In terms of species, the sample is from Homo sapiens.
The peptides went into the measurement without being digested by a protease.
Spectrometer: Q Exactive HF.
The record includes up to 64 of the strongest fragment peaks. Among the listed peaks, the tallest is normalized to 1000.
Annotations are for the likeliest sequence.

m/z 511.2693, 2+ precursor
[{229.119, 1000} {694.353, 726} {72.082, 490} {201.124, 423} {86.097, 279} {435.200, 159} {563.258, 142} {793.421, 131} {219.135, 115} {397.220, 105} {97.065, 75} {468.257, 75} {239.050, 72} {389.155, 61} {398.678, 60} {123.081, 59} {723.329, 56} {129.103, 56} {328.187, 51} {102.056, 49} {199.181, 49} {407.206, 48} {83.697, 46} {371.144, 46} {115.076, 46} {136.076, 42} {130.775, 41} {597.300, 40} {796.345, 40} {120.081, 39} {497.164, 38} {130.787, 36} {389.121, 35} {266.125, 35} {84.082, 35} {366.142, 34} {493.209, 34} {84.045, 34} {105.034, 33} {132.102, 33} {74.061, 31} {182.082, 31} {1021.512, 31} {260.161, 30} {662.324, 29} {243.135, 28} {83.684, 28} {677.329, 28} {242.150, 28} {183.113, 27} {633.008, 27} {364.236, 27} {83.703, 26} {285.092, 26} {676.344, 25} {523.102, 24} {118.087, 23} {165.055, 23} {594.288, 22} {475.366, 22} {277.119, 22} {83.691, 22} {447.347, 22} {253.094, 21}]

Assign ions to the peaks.
72.082 imm(V), 84.045 imm(E-H2O), 86.097 imm(L/I), 102.056 imm(E), 132.102 y1, 201.124 a2, 229.119 b2, 242.150 y2-H2O, 243.135 y2-NH3, 260.161 y2, 266.125 HQ internal, 328.187 b3, 397.220 y3, 435.200 PEAH internal, 468.257 y4, 563.258 PEAHQ internal, 597.300 y5, 676.344 y6-H2O, 677.329 y6-NH3, 694.353 y6, 793.421 y7

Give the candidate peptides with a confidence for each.
VEVPEAHQL - 99%

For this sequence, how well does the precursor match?
The mass error is 0.0 ppm, as the calculated m/z is 511.2693.

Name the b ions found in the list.
b2 and b3.

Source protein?
Lysine-specific demethylase 5D (KDM5D, Q9BY66), residues 900 to 908.

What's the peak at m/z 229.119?
What appears at m/z 229.119 is b2, namely the first 2 residues (VE), charge 1+.